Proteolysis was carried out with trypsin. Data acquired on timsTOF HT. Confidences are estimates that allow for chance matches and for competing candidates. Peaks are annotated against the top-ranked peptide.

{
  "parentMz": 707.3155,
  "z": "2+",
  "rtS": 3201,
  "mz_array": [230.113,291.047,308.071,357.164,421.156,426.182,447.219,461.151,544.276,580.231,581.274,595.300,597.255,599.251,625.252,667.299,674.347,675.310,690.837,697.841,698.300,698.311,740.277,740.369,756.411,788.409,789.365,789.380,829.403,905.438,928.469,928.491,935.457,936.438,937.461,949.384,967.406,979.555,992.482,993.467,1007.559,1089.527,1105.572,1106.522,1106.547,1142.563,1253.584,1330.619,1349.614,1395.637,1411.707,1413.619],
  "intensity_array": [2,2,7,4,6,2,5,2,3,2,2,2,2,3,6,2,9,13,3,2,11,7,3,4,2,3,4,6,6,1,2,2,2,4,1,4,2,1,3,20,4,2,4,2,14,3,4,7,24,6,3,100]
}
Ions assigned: y4 447.219, y6 674.347, y7 789.380, y8 936.438, y9 993.467, y10 1106.547, y11 1253.584, b2 308.071, b3 421.156, b5 625.252, b6 740.277, b8 967.406, y10-17 1089.527, b8-18 949.384, a5 597.255, precursor-64^2 675.310, precursor-18^2 698.300, precursor 1413.619
Proposed sequence: C[Carbamidomethyl]M[Oxidation]LGFN[Deamidated]NINDAK (confidence 99%)
Modified residues: carbamidomethylation on C1, oxidation on M2 and deamidation on N6
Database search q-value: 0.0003
Protein: Uncharacterized protein (A0A6M4B9T0)
Residues whose order the peaks leave open: N7-I8, N9-K12